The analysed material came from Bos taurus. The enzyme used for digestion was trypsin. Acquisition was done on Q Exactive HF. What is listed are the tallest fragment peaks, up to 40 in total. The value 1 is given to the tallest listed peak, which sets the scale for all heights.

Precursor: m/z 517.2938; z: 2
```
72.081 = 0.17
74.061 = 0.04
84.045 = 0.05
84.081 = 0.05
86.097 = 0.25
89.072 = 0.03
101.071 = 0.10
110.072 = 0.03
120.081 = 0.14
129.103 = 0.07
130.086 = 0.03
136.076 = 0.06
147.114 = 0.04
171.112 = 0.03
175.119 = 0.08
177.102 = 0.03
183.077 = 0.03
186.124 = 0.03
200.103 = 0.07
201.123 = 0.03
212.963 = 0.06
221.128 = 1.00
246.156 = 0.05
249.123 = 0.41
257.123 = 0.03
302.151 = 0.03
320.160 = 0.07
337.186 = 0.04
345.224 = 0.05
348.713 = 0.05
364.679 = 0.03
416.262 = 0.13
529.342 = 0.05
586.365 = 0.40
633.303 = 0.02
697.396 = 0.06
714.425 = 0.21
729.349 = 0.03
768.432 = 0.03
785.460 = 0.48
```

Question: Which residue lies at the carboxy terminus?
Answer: Arginine, symbol R.

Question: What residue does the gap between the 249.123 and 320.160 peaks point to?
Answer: Between the peaks lies a gap of 71.037, matching alanine (A), for which the residue mass is 71.037.

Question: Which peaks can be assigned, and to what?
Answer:
y1	175.119
y2	246.156
y3	345.224
y4	416.262
y5	529.342
y6	586.365
y7	714.425
y8	785.460
b2	249.123
b3	320.160
y7-NH3	697.396
y8-NH3	768.432
b3-H2O	302.151
a1	74.061
a2	221.128
GL internal	171.112
AQ internal	200.103
AQG internal	257.123
Imm-V	72.081
Imm-Q-NH3	84.045
Imm-L/I	86.097
Imm-Q	101.071
Imm-F	120.081

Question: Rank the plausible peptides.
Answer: TFAQGLAVAR
Confidence: 0.99
Could also be: none

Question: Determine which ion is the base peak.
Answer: What appears at m/z 221.128 is a2, namely the first 2 residues (TF), charge 1+, minus CO.